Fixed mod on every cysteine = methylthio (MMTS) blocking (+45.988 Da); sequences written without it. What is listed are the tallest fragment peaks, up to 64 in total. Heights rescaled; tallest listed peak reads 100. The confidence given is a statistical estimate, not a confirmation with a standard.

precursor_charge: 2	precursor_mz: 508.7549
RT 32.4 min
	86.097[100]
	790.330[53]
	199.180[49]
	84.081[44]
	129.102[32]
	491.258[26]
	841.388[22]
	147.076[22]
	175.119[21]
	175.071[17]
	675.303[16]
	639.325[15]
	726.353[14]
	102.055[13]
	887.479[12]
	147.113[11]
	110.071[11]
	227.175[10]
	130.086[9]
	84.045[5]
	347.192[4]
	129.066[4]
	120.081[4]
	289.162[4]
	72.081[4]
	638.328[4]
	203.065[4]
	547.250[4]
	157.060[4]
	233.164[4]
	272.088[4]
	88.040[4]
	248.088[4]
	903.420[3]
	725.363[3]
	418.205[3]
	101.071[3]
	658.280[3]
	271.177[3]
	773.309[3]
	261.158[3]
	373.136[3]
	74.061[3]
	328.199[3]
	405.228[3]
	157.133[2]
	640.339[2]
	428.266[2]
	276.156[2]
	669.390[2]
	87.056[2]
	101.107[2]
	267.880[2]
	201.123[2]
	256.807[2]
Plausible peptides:
1. LIDQEENR (secure, 99%)
Elemental formula: C41H69N13O17 | Matched intensity: 49% | Bond coverage: 7 of 7 | From protein: Antagonist of mitotic exit network protein 1 (AMN1, P38285) | Location: 514-521 | Protein's organism: Saccharomyces cerevisiae | Measured neutral mass: 1015.495 Da | Stretches of unproven order: none
Peak identities: 175.119 y1 | 289.162 y2 | 418.205 y3 | 547.250 y4 | 675.303 y5 | 790.330 y6 | 903.420 y7 | 227.175 b2 | 658.280 y5-NH3 | 773.309 y6-NH3 | 199.180 a2 | 373.136 int DQE | 84.045 immonium E-H2O | 86.097 immonium L/I | 87.056 immonium N | 88.040 immonium D | 101.071 immonium Q | 102.055 immonium E
Probable co-eluting peptide: KGAAIVEAEK (2+, m/z 508.29): 147.113 y1 | 276.156 y2 | 328.199 b4 | 347.192 y3 | 669.390 b7 | 887.479 y9

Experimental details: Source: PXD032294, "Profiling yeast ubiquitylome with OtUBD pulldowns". The sample was taken from Saccharomyces cerevisiae. Experimental condition: material: whole cell lysate, affinity pulldown eluate; medium: YPD; time: mid-exponential phase. Protease: trypsin. Recorded on Q Exactive.